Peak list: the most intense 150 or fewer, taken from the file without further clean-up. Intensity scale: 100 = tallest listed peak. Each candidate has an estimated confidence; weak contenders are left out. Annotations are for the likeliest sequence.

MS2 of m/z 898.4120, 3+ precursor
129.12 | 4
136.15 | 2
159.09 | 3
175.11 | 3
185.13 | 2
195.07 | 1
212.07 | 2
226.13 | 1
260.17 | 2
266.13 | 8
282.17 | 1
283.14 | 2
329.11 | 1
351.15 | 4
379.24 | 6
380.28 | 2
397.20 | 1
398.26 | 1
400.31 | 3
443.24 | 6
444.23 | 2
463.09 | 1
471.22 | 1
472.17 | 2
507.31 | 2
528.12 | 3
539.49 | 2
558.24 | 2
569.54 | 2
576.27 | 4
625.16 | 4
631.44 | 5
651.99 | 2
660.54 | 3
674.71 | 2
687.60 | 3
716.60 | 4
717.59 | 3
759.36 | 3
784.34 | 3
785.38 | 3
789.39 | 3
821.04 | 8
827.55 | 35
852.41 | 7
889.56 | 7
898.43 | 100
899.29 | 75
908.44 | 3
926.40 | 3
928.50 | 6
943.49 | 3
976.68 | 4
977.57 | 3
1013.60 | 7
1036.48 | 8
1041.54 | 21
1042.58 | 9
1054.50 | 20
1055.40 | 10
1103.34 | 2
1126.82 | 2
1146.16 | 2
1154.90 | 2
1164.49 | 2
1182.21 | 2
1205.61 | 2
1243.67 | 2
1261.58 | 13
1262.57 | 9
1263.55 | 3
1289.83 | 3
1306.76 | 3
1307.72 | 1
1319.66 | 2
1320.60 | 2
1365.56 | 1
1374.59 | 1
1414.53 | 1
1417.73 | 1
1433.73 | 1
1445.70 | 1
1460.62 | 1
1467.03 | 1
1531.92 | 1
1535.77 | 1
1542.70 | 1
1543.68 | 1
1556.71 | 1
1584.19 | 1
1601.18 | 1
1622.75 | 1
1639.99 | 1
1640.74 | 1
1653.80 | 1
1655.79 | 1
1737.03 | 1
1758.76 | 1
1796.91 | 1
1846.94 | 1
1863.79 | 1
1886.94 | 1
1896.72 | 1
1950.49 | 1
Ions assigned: y2 +YF = 329.11, y7 = 852.41, y9++ +PQ = 539.49, y10 +S = 1164.49, y11 +P = 1261.58, y11++ = 631.44, y12 +L = 1374.59, y13 +A = 1445.70, y14 +P = 1542.70, b10 = 926.40, b11 +Q = 1054.50, b11++ = 528.12, b12++ +P = 576.27, b13++ +P = 625.16, b14 +A = 1319.66, b14++ = 660.54, b15++ +L = 716.60, b24+++ = 789.39, y11-H2O = 1243.67, b3-H2O = 212.07, b4-H2O = 283.14, b10-H2O = 908.44, b11-H2O = 1036.48, immonium Y = 136.15, b11 isotope = 1055.40, y11 isotope = 1262.57, b14 isotope = 1320.60, y14 isotope = 1543.68
Peptide: AASASDHQASQPPALPSPQPHDSSYF (good, 90%)
Modifications: none | Chemical formula: C117H169N33O41 | Mass error: -0.4 ppm | Cleavages seen: 10 of 25 | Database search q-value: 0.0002 | Residues whose order the peaks leave open: A1-S10, P18-Q19, P20-S24, Y25-F26

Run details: Taxonomy: Mus musculus. The sample: strain: TX1072 female embryonic stem cell line or derived clone; material: embryonic stem cell nuclear extract; extract: anti-FLAG immunoprecipitation, on-bead digest. Protease: trypsin. The instrument was Orbitrap Fusion, and the fragmentation method was HCD. The fragment scans are low resolution (about ±0.5 m/z).